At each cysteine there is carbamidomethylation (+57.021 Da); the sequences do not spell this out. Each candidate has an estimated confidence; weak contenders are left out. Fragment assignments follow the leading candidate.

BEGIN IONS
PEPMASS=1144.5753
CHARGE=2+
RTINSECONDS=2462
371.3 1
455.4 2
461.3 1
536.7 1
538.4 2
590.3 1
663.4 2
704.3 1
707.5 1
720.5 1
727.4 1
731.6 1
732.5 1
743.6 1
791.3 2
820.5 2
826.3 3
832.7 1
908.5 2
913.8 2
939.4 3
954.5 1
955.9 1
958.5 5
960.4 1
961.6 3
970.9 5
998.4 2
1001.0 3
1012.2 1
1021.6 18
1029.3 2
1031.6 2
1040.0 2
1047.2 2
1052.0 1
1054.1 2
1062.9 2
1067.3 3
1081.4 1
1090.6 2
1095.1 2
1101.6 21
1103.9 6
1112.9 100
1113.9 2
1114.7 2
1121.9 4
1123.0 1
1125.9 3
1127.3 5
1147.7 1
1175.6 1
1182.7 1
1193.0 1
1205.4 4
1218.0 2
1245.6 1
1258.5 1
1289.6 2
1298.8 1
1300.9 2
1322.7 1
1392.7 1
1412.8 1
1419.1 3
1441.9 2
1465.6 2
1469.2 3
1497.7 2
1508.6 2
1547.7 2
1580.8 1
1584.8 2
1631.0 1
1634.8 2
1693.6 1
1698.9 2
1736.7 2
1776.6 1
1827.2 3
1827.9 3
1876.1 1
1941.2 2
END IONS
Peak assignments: 1021.6 y17^2 | 1101.6 b9 | 1698.9 b14
Candidate: M[Oxidation]VPEEEQELRAQLEQLTTK
ID confidence: 99%
Other candidates: n/a
Chemical formula: C96H162N26O36S
Calculated mass: 2287.1366 Da
Precursor error: -0.2 ppm
Intensity explained: 14%
Bond coverage: 3 of 18
Protein match: Retinaldehyde-binding protein 1 (Rlbp1, A6JC48)
Location: 10-28
Protein's organism: Rattus norvegicus
Stretches of unproven order: M1-V2, P3-L9, R10-E14, Q15-K19

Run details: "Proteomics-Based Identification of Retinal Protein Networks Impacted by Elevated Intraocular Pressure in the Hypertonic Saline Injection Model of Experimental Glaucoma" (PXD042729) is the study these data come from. Species: Rattus norvegicus. Conditions of this sample: strain: Brown Norway; material: retina; health: ocular hypertension; treatment: hypertonic saline episcleral vein injection; time: 3 weeks after ocular hypertension. The peptides result from digestion with trypsin. Run on LTQ Orbitrap Velos. Fragment m/z values are accurate only to about 0.5.